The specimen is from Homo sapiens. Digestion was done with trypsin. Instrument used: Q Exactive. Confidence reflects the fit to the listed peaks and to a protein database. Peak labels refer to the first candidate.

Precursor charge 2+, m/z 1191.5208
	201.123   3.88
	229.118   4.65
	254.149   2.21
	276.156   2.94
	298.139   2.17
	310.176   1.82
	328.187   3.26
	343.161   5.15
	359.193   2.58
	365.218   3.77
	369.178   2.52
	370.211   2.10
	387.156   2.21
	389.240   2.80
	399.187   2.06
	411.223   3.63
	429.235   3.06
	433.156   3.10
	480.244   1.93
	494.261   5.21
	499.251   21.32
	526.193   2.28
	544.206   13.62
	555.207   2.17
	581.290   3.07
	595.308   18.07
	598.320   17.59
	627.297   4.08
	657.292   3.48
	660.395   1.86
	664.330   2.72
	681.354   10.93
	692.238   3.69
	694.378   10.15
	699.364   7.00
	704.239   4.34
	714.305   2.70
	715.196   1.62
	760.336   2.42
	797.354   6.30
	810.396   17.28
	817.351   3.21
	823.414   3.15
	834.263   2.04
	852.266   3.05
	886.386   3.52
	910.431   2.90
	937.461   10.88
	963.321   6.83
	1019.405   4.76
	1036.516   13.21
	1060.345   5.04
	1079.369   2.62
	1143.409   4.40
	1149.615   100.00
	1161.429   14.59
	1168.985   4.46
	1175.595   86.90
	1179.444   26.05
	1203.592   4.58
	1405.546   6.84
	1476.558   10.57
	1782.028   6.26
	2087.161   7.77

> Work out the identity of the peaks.
y3 at 276.156 | y4 at 389.240 | y7 at 660.395 | y12 at 1203.592 | b2 at 229.118 | b3 at 328.187 | b4 at 429.235 | b7 at 760.336 | b8 at 817.351 | b10 at 1019.405 | b11 at 1179.444 | b13 at 1405.546 | b3-H2O at 310.176 | b4-H2O at 411.223 | b6-H2O at 627.297 | b9-H2O at 886.386 | b11-H2O at 1161.429 | a2 at 201.123

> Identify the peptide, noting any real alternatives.
EVVTSEDGSDC(cam)PEAMDLGTLSGI (near certain)

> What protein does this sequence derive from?
Fibrinogen alpha chain (FGA, P02671), residues 481 to 503.

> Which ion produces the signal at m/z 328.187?
The ion b3 accounts for m/z 328.187: the first 3 residues (EVV), charge 1+.

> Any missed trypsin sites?
None.

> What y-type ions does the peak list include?
y3, y4, y7 and y12.